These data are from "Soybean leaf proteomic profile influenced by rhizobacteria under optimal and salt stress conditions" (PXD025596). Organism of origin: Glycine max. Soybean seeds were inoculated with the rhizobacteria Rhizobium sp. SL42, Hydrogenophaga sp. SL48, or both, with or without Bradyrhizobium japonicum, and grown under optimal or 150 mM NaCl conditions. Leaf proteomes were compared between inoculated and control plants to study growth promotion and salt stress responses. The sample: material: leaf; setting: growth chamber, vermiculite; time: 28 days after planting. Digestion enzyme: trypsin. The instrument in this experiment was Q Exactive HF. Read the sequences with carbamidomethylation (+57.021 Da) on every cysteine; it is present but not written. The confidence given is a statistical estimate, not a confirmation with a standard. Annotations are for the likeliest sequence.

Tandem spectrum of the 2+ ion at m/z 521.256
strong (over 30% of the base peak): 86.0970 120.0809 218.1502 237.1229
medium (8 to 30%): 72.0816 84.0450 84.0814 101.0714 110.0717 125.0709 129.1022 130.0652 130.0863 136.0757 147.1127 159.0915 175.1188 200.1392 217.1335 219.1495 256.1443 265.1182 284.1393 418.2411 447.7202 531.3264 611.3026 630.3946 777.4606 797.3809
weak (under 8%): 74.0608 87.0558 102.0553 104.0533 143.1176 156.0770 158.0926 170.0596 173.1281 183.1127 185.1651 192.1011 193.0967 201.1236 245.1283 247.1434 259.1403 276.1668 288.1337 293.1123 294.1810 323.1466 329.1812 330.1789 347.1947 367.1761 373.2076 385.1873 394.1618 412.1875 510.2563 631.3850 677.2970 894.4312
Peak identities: 147.1127 is y1 +K | 218.1502 is y2 +A | 347.1947 is y3 +E | 510.2563 is y4 +Y | 611.3026 is y5 +T | 797.3809 is y6 +W | 894.4312 is y7 +P | 447.7202 is y7^2 | 245.1283 is b2 +FP | 129.1022 is y1-H2O | 130.0863 is y1-NH3 | 200.1392 is y2-H2O | 201.1236 is y2-NH3 | 329.1812 is y3-H2O | 217.1335 is a2 | 237.1229 is internal-TY-CO | 256.1443 is internal-PW-CO | 265.1182 is internal-TY | 284.1393 is internal-PW | 288.1337 is internal-WT | 293.1123 is internal-YE | 367.1761 is internal-PWT-H2O | 385.1873 is internal-PWT | 394.1618 is internal-TYE | 677.2970 is internal-PWTYE | 74.0608 is immonium T | 84.0450 is immonium E-H2O | 84.0814 is immonium K-NH3 | 102.0553 is immonium E | 120.0809 is immonium F | 136.0757 is immonium Y | 159.0915 is immonium W
Candidates, best first: {"FPWTYEAK": "almost certain"}
Elemental formula: C52H68N10O13
Monoisotopic mass: 1040.4967 Da
Explained intensity: 67%
Cleavages seen: 7 of 7
Observed mass: 1040.497 Da